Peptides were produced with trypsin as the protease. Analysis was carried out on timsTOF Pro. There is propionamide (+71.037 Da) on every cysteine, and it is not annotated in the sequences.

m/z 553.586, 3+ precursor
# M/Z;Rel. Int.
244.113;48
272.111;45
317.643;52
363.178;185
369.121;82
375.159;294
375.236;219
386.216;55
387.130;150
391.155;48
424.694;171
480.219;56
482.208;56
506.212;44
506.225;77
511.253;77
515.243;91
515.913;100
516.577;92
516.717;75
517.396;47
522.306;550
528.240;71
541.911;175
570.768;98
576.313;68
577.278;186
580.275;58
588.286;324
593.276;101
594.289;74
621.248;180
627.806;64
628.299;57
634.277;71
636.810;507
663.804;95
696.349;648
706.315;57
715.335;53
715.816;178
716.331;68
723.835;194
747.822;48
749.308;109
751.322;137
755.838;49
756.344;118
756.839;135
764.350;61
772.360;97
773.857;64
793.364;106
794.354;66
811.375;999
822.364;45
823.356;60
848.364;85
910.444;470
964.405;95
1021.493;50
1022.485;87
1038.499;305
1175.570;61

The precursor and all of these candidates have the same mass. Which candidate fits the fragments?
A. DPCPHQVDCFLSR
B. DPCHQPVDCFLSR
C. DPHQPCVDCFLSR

Option A, DPCPHQVDCFLSR.

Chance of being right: 0.99
Ion assignments: {"363.178": "int. PHQ", "369.121": "b3-18", "375.159": "b6^2+", "375.236": "y3", "387.130": "b3", "424.694": "b7^2+", "480.219": "int. HQVD", "482.208": "b8^2+", "515.243": "y12^3+", "522.306": "y4", "588.286": "y9^2+", "621.248": "b5", "627.806": "y10-18^2+", "628.299": "y10-17^2+", "634.277": "int. PCPHQ", "636.810": "y10^2+", "696.349": "y5", "715.335": "y11-17^2+", "723.835": "y11^2+", "749.308": "b6", "751.322": "int. PHQVDC", "772.360": "y12^2+", "793.364": "y6-18", "794.354": "y6-17", "811.375": "y6", "848.364": "b7", "910.444": "y7", "1021.493": "y8-17", "1038.499": "y8", "1175.570": "y9"}